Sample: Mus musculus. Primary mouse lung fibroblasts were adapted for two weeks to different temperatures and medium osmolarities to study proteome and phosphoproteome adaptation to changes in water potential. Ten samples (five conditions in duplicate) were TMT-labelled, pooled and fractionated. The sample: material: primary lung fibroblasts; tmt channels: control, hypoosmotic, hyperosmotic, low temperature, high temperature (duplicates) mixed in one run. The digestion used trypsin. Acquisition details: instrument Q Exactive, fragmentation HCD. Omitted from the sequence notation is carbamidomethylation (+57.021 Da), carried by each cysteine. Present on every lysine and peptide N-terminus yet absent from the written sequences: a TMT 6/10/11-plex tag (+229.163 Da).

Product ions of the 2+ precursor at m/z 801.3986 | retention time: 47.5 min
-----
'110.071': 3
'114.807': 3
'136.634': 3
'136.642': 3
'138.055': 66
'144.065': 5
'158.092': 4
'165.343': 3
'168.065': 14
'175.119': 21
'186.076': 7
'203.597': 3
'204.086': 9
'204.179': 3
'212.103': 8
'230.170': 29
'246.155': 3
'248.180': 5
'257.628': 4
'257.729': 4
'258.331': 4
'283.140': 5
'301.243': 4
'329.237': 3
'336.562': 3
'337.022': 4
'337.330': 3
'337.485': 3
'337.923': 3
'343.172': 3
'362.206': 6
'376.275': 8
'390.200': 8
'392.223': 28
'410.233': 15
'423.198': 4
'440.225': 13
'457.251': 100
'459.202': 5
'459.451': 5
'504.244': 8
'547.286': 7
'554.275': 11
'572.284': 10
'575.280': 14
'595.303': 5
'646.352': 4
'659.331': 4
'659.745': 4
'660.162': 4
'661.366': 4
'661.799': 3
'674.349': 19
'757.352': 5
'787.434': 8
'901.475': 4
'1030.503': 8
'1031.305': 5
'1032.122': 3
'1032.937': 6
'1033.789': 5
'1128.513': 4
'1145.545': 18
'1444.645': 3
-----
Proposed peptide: CNAVINEDPNAR - 99%
Molecular formula: C62[13C]4H109N20[15N]O23S; Theoretical neutral mass: 1600.7830 Da; Matched intensity: 50%; Cleavages seen: 10 of 11; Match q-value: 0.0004; Protein: Kinesin-like protein KIF1C (Kif1c, O35071); Organism: Mus musculus; Precursor neutral mass: 1600.783 Da; Order not shown by the fragments: P9-N10
Assigned peaks: 457.251 is y4; 230.170 is intact tag; 175.119 is y1; 674.349 is b4; 1145.545 is b8; 575.280 is b3; 440.225 is y4-NH3; 572.284 is y5; 504.244 is b2; 212.103 is int. PN; 390.200 is b1; 787.434 is b5; 547.286 is a3; 362.206 is a1; 283.140 is int. PNA; 901.475 is b6; 158.092 is y1-NH3; 646.352 is a4; 1128.513 is b8-NH3; 246.155 is y2; 343.172 is y3-NH3